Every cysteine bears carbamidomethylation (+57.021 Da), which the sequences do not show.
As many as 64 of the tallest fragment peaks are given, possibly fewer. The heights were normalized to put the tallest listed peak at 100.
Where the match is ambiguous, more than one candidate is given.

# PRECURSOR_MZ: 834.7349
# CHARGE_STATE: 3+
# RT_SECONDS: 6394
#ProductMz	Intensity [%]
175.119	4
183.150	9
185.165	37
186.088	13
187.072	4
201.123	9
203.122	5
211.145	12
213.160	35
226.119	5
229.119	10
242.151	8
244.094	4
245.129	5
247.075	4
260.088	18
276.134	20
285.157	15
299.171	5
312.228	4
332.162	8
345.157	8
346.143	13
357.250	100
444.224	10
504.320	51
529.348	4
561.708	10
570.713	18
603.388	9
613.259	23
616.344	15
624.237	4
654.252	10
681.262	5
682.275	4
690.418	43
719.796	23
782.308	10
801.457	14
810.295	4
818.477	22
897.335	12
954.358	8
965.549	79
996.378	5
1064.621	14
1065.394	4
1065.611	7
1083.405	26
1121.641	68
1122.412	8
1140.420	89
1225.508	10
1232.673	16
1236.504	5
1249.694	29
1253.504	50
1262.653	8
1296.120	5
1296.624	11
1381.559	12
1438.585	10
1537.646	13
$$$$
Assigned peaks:
357.250: y3 +PIK
504.320: y4 +F
603.388: y5 +V
690.418: y6 +S
818.477: y7 +Q
965.549: y8 +F
1064.621: y9 +V
1121.641: y10 +G
1249.694: y11 +Q
260.088: b3 +SGD
654.252: b7
782.308: b8 +Q
897.335: b9 +D
954.358: b10 +G
1083.405: b11 +E
1140.420: b12 +G
570.713: b12++
1253.504: b13 +I
1381.559: b14 +Q
1438.585: b15 +G
719.796: b15++
1537.646: b16 +V
801.457: y7-NH3
1232.673: y11-NH3
616.344: y11-H2O++
1065.394: b11-H2O
1122.412: b12-H2O
561.708: b12-H2O++
682.275: b14-H2O++
1225.508: a13
183.150: internal PI-CO
186.088: internal QG
187.072: internal DA
211.145: internal PI
242.151: internal IQ
244.094: internal QD
245.129: internal FP
276.134: internal FQ
285.157: internal QGV
299.171: internal GIQ
Top hit: SGDAEGHQDGEGIQGVFQSVFPIK (0.99)
Mods: none | Calculated monoisotopic mass: 2501.1823 Da | Intensity explained: 80% | Cleavages seen: 16 of 23 | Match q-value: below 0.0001 | Protein's organism: Paracoccus denitrificans | Residues the ladder does not order: S1-D3, A4-H7, P22-K24

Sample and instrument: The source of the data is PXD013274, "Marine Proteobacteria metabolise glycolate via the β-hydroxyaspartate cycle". The sample originates from Paracoccus denitrificans PD1222. Experimental condition: strain: PD1222; material: cells; time: mid-exponential phase; extract: SDS lysate, tryptic peptides (SP3). The enzyme used for digestion was trypsin. Spectra from Q Exactive.